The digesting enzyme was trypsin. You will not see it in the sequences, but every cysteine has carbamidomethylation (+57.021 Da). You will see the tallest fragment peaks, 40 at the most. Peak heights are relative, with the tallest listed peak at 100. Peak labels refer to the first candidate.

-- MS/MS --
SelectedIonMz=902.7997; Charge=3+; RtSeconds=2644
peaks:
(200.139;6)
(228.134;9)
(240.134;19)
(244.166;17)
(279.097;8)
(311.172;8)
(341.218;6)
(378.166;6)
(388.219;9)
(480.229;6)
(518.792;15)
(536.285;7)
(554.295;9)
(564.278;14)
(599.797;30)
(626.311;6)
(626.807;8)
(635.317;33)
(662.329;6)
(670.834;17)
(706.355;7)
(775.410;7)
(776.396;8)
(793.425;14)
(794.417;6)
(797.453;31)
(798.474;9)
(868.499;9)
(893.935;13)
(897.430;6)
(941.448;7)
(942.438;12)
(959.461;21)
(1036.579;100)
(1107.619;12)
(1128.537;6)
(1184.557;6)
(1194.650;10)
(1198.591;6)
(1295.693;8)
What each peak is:
y11: 1036.579
y8: 797.453
b10: 959.461
int(APA): 240.134
y2: 244.166
y11++: 518.792
y12: 1107.619
b10-NH3: 942.438
y13: 1194.650
int(PAGNTI): 554.295
b2: 228.134
int(APAA): 311.172
y14: 1295.693
b10-H2O: 941.448
b3: 341.218
a2: 200.139
b13: 1198.591
Likeliest peptide: QVLSGMTGNAPAAAAATSAPAAPAGNTIPK [90%]
Modifications: none | Chemical formula: C115H192N34O39S | Theoretical neutral mass: 2705.3807 Da | Precursor mass error: -1.3 ppm | Matched intensity: 55% | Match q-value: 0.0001 | Neutral mass: 2705.377 Da